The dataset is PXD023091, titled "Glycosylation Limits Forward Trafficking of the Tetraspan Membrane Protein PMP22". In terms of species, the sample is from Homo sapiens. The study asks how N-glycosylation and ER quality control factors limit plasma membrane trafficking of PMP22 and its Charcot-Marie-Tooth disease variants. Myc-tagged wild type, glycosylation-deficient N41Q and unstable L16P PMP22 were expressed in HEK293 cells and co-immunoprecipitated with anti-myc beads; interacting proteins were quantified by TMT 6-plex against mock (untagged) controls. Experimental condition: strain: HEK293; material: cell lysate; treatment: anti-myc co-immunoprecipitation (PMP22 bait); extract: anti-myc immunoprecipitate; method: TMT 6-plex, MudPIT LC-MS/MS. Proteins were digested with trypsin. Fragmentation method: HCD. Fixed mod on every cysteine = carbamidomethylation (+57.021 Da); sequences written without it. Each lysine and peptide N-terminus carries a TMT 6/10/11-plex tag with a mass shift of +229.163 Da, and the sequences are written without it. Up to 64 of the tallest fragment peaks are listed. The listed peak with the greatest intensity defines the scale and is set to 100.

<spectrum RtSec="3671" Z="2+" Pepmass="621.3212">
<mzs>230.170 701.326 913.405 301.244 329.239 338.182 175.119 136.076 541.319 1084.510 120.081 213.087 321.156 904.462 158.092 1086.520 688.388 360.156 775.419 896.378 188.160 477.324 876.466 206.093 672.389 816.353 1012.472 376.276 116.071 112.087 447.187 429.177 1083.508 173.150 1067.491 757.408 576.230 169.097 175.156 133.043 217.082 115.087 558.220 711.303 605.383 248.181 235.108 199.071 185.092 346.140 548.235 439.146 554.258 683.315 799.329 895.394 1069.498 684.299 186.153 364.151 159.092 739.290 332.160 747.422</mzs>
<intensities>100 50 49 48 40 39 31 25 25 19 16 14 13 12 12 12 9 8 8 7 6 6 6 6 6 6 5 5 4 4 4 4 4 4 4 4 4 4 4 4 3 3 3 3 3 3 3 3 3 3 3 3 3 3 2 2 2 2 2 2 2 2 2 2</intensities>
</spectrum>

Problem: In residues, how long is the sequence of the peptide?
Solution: Peptide length = 8 residues.

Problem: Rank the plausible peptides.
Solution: VPDFSEYR
Confidence: 0.99
Could also be: n/a

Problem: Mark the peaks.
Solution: 112.09 is imm. R-NH3 | 120.08 is imm. F | 136.08 is imm. Y | 158.09 is y1-NH3 | 175.12 is y1 | 185.09 is internal PD-CO | 199.07 is internal SE-H2O | 213.09 is internal PD | 217.08 is internal SE | 230.17 is tag ion | 235.11 is internal FS | 301.24 is a1 | 321.16 is y2-NH3 | 329.24 is b1 | 338.18 is y2 | 346.14 is internal FSE-H2O | 360.16 is internal PDF | 364.15 is internal FSE | 447.19 is internal PDFS | 541.32 is b3 | 554.26 is y4 | 576.23 is internal PDFSE | 683.32 is y5-H2O | 684.30 is y5-NH3 | 688.39 is b4 | 701.33 is y5 | 739.29 is internal PDFSEY | 747.42 is a5 | 757.41 is b5-H2O | 775.42 is b5 | 799.33 is y6-NH3 | 816.35 is y6 | 876.47 is a6 | 895.39 is y7-H2O | 896.38 is y7-NH3 | 904.46 is b6 | 913.41 is y7

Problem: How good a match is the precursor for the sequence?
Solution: Error in ppm: -1.0 (calculated m/z 621.3218).

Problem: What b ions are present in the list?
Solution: b1, b3, b4, b5 and b6.

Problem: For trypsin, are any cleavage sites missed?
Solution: No, none.